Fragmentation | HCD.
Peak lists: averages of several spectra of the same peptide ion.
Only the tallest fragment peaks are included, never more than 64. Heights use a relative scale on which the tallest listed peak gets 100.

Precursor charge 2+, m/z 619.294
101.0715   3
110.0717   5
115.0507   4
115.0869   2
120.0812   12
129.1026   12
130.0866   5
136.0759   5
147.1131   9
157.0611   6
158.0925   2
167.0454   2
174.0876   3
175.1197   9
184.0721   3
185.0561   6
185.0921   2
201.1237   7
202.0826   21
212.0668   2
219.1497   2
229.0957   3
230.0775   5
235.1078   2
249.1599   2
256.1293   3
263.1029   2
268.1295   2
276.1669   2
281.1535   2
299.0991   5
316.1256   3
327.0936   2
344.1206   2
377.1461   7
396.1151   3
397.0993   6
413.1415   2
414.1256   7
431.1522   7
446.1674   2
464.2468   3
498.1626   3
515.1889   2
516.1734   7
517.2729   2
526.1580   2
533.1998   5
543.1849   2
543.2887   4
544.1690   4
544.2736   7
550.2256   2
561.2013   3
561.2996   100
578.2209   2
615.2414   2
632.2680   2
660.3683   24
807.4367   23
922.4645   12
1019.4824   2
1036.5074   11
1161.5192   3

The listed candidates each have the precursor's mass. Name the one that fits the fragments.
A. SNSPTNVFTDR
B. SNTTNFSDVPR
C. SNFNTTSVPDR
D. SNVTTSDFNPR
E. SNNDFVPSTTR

E, i.e. SNNDFVPSTTR. Per candidate, the matched b and y ions number 3 for A, 3 for B, 3 for C, 3 for D and 13 for E.

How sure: very strong, 99%
Ions assigned: 561.2996 y5 | 660.3683 y6 | 807.4367 y7 | 202.0826 b2 | 120.0812 imm F | 922.4645 y8 | 1036.5074 y9 | 175.1197 y1 | 431.1522 b4 | 377.1461 int NDF | 414.1256 b4-NH3 | 544.2736 y5-NH3 | 185.0561 b2-NH3 | 230.0775 int ND | 299.0991 b3-NH3 | 543.2887 y5-H2O | 464.2468 y4 | 229.0957 int NN | 184.0721 b2-H2O | 174.0876 a2 | 316.1256 b3 | 413.1415 b4-H2O | 344.1206 int NND | 235.1078 int DF-CO | 263.1029 int DF | 158.0925 y1-NH3 | 276.1669 y2 | 281.1535 y5^2 | 1019.4824 y9-NH3 | 578.2209 b5 | 185.0921 int PS | 550.2256 a5